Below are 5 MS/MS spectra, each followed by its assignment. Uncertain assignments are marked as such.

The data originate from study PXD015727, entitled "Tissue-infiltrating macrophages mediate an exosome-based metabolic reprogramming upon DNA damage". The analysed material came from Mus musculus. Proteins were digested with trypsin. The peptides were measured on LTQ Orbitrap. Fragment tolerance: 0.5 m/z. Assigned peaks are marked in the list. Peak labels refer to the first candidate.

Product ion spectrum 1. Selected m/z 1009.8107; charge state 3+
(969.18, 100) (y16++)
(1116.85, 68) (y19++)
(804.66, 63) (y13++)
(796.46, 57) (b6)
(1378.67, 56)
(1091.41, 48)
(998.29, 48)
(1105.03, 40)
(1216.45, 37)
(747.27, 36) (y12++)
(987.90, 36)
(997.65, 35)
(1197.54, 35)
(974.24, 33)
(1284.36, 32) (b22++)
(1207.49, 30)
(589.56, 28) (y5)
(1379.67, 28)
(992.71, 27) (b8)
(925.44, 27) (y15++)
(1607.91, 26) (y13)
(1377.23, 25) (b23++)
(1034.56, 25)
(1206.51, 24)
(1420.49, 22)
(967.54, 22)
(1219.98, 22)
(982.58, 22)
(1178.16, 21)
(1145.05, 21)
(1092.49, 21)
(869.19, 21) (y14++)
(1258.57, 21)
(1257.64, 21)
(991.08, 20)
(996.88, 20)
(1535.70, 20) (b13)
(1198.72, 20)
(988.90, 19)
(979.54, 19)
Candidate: [Carbamidomethyl]-SFVQNYPVVSIEDPFDQDDWGAWQK 35%

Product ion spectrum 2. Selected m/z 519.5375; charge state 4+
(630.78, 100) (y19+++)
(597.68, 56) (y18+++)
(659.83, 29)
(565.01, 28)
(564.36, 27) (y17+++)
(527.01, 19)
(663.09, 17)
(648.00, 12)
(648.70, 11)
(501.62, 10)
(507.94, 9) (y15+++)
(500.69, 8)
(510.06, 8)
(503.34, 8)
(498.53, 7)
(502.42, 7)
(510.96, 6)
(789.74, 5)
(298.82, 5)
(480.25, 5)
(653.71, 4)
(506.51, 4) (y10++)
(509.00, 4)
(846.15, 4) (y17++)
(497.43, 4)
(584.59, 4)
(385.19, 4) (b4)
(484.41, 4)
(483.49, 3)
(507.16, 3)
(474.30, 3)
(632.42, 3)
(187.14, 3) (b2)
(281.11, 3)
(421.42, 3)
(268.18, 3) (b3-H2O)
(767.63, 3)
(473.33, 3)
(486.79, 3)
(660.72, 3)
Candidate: VSVVLGGDHSLAVGSISGH[Carbamidomethyl]AR 60%; or VSVVLGGDH[Carbamidomethyl]SLAVGSISGHAR 5%
Same sequence; the site is what is uncertain.

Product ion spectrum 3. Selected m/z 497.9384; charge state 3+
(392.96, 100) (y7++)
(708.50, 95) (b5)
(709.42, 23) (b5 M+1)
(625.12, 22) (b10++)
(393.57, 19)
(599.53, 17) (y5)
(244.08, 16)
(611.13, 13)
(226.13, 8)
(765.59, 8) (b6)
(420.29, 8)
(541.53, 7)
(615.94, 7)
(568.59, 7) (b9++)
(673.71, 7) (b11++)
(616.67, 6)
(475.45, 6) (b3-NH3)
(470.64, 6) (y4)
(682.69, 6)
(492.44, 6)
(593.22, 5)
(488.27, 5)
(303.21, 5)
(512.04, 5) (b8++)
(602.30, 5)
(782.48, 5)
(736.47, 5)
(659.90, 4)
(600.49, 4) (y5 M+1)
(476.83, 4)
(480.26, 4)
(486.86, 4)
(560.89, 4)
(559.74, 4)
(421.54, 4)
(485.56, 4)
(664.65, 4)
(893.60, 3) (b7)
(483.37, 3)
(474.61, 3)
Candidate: [Carbamidomethyl]-YRDTDGKELLPK 60%; or YRD[Carbamidomethyl]TDGKELLPK 5%
Same sequence; the site is what is uncertain.

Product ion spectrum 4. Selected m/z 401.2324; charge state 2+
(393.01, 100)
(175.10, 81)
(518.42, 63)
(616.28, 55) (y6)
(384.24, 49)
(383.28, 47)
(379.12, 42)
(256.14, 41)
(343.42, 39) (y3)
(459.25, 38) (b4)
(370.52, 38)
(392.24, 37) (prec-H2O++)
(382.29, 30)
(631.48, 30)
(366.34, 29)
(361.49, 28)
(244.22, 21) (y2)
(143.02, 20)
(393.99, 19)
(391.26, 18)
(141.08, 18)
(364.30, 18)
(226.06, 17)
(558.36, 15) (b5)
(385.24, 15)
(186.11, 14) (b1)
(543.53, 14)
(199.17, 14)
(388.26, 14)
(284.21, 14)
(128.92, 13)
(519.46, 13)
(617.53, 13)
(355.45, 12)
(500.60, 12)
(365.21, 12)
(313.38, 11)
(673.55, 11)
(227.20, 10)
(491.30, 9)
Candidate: [Carbamidomethyl]-KGTDVPK 30%; or K[Carbamidomethyl]GTDVPK 5%; or KGTD[Carbamidomethyl]VPK 5%
Same sequence; the site is what is uncertain.

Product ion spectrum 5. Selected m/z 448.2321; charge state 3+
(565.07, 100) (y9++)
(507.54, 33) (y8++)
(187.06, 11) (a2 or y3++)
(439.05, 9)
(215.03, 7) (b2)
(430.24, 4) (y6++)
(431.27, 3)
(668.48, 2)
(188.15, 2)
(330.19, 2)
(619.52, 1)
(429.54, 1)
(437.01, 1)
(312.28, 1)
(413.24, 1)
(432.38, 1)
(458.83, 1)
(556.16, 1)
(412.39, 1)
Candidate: DVDPGEH[Carbamidomethyl]YIIK 60%; or DVDPGE[Carbamidomethyl]HYIIK 5%
Same sequence; the site is what is uncertain.